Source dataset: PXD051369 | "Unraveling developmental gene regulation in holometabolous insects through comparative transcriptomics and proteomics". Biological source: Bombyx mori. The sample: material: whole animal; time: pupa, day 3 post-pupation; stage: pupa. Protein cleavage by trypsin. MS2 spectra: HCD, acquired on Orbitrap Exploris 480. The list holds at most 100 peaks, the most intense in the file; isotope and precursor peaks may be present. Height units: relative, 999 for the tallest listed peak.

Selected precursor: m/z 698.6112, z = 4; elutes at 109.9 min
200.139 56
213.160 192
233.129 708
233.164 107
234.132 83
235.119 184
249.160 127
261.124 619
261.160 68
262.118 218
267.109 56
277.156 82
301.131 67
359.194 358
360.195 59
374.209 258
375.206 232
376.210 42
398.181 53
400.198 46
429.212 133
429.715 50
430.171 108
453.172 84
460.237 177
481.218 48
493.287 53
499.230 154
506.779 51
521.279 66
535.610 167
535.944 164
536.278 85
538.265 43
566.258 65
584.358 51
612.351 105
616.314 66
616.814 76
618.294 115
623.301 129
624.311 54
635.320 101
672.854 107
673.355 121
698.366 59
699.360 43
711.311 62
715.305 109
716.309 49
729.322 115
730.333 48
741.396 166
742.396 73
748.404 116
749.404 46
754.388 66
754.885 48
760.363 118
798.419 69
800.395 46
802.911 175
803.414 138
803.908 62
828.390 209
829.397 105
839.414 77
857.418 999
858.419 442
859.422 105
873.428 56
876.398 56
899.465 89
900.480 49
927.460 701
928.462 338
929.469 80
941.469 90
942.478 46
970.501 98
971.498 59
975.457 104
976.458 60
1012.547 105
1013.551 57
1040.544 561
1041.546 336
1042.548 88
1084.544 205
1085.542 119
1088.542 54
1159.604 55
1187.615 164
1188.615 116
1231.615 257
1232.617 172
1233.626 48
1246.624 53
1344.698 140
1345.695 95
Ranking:
1) VLVYHEGELFPYLFNIPHYTPDK | 99%
Order taken from the database: V1-L2, V3-H5, P21-K23
Annotation: 213.16 -> b2+ | 233.13 -> int(PY-CO) | 233.16 -> int(LF-CO) | 234.13 -> int(PY-CO) M+1 | 235.12 -> int(PH) | 249.16 -> int(YL-CO) | 261.12 -> int(PY) | 261.16 -> int(LF) | 262.12 -> int(FN) | 267.11 -> int(HE) | 277.16 -> int(YL) | 301.13 -> int(YH) | 359.19 -> y3+ | 360.20 -> y3+ M+1 | 374.21 -> int(PYL) | 375.21 -> int(LFN) | 376.21 -> int(LFN) M+1 | 398.18 -> int(PHY) | 400.20 -> int(VYH) | 429.21 -> y7++ | 429.72 -> y7++ M+1 | 430.17 -> int(YHE) | 453.17 -> int(HEGE) | 460.24 -> y4+ | 499.23 -> int(PHYT) | 521.28 -> int(LFPY) | 535.61 -> y13+++ | 535.94 -> y13+++ M+1 | 536.28 -> y13+++ M+2 | 538.27 -> int(YLFN) | 584.36 -> a5+ | 612.35 -> b5+ | 616.31 -> y10++ | 616.81 -> y10++ M+1 | 623.30 -> y5+ | 635.32 -> int(PYLFN) | 672.85 -> y11++ | 673.36 -> y11++ M+1 | 711.31 -> int(PHYTPD) | 741.40 -> b6+ | 742.40 -> b6+ M+1 | 748.40 -> int(PYLFNI) | 749.40 -> int(PYLFNI) M+1 | 754.39 -> y12++ | 754.89 -> y12++ M+1 | 760.36 -> y6+ | 798.42 -> b7+ | 802.91 -> y13++ | 803.41 -> y13++ M+1 | 839.41 -> y7-H2O+ | 857.42 -> y7+ | 858.42 -> y7+ M+1 | 859.42 -> y7+ M+2 | 899.47 -> a8+ | 927.46 -> b8+ | 928.46 -> b8+ M+1 | 929.47 -> b8+ M+2 | 970.50 -> y8+ | 971.50 -> y8+ M+1 | 1012.55 -> a9+ | 1013.55 -> a9+ M+1 | 1040.54 -> b9+ | 1041.55 -> b9+ M+1 | 1042.55 -> b9+ M+2 | 1084.54 -> y9+ | 1085.54 -> y9+ M+1 | 1187.62 -> b10+ | 1188.62 -> b10+ M+1 | 1231.62 -> y10+ | 1232.62 -> y10+ M+1 | 1233.63 -> y10+ M+2 | 1344.70 -> y11+ | 1345.70 -> y11+ M+1